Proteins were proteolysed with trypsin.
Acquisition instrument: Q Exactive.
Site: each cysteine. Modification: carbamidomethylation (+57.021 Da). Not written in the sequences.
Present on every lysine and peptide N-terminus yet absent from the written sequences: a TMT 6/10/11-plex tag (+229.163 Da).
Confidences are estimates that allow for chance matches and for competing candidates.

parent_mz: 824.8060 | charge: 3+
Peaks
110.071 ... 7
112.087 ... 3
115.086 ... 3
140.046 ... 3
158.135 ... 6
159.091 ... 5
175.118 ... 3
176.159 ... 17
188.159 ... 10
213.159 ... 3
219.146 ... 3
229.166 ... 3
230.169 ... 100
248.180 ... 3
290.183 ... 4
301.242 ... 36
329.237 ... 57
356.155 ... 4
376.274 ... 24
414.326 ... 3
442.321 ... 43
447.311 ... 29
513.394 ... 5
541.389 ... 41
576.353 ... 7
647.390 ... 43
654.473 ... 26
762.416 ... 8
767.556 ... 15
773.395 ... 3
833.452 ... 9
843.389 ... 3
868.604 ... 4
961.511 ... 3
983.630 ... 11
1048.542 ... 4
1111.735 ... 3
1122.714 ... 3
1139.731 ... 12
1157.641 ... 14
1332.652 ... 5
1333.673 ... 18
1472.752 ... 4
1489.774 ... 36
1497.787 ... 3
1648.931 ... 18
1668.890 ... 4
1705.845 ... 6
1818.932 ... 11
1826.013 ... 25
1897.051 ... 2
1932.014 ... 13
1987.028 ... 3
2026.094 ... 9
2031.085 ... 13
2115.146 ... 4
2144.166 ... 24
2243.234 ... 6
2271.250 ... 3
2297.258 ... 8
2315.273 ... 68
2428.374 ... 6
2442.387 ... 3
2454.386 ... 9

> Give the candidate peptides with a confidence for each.
VLVIITDRPSTSQADAEAK, secure

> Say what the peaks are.
230.169 -> cleaved tag | 329.237 -> b1 | 647.390 -> y4 | 442.321 -> b2 | 541.389 -> b3 | 1489.774 -> y12 | 301.242 -> a1 | 447.311 -> y2 | 654.473 -> b4 | 1826.013 -> b15 | 376.274 -> y1 | 2144.166 -> y18 | 1333.673 -> y11 | 767.556 -> b5 | 2031.085 -> y17 | 1932.014 -> y16 | 1139.731 -> b8 | 1818.932 -> y15 | 983.630 -> b7 | 833.452 -> y6 | 2026.094 -> b17 | 762.416 -> y5 | 576.353 -> y3 | 1705.845 -> y14 | 513.394 -> a3 | 868.604 -> b6 | 1472.752 -> y12-NH3 | 1048.542 -> y8 | 213.159 -> int LV | 112.087 -> imm R-NH3 | 961.511 -> y7 | 1111.735 -> a8 | 414.326 -> a2 | 1122.714 -> b8-NH3 | 1897.051 -> b16

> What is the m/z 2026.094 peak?
It is b17 at m/z 2026.094: the first 17 residues (VLVIITDRPSTSQADAE), charge 1+.

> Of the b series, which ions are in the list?
b1, b2, b3, b4, b5, b6, b7, b8, b15, b16 and b17.